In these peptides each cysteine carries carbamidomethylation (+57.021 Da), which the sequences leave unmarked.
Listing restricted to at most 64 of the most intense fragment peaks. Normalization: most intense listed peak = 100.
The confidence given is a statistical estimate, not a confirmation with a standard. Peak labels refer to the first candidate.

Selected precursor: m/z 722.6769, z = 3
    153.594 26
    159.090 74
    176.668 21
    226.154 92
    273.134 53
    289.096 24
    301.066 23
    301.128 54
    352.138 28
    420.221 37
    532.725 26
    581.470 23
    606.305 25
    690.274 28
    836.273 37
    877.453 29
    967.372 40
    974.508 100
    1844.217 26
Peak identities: 420.221 y3 +SWK; 606.305 y4 +W; 877.453 y7 +GTL; 974.508 y8 +P; 301.128 b2 +HY; 690.274 b5 +CQT; 967.372 b7 +YN; 532.725 b8++ +P; 273.134 a2; 226.154 internal-PK; 289.096 internal-CQ; 159.090 immonium W
Top candidate: HYCQTYNPKPGTLWSWK
How sure: secure, 99%
Chemical formula: C101H140N26O26S; Theoretical neutral mass: 2165.0153 Da; Mass error: -3.0 ppm; Intensity explained: 76%; Bond coverage: 8 of 16; Observed mass: 2165.009 Da; Stretches of unproven order: H1-Y2, C3-T5, Y6-N7, G11-L13, S15-K17

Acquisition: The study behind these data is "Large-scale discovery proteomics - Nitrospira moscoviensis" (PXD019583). The sample material stems from Nitrospira moscoviensis. Sample details: run type: fraction series; strain: M-1; genome: NZ_CP011801.1; material: cells; medium: NOB mineral salts medium with nitrite; setting: membrane bioreactor, steady state; extract: soluble protein fraction, high pH reversed-phase fractionated; fraction: high pH fraction 7. Digested with trypsin. Analysis was carried out on Q Exactive.